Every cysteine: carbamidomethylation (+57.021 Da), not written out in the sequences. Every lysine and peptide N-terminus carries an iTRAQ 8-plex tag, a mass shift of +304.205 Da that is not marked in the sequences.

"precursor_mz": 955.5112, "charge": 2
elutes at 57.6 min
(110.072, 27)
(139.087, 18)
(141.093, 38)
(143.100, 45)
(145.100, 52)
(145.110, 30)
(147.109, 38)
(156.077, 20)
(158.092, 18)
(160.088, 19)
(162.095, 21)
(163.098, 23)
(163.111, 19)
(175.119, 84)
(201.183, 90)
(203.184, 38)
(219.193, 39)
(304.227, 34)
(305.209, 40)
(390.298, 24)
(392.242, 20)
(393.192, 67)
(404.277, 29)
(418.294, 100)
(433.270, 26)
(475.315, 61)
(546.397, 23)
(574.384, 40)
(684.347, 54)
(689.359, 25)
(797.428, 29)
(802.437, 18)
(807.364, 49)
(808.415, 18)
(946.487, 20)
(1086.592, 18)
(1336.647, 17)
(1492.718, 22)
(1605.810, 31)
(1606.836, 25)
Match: LGVLTVTDTTPDSMR - fairly confident, 90%
PTMs: only the fixed ones
Chemical formula: C74[13C]7H140N21[15N]O28S
Monoisotopic mass: 1909.0133 Da
Residues whose order the peaks leave open: L4-D8, T9-D12, S13-M14
Annotation:
158.092 y1-NH3
175.119 y1
305.209 tag ion
390.298 a1
393.192 y3
418.294 b1
475.315 b2
546.397 a3
574.384 b3
807.364 y7
1336.647 y12
1492.718 y14

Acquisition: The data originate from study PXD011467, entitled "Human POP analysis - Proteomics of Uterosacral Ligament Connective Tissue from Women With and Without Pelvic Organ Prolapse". Sample species: Homo sapiens. The study looks for proteins that differ in uterosacral ligament connective tissue between women with pelvic organ prolapse and control women. Tissue from four prolapse patients and four controls was labelled with iTRAQ, and the labelled samples were pooled and analysed together; candidates were checked by western blot. Proteins were proteolysed with trypsin. MS instrument: Q Exactive.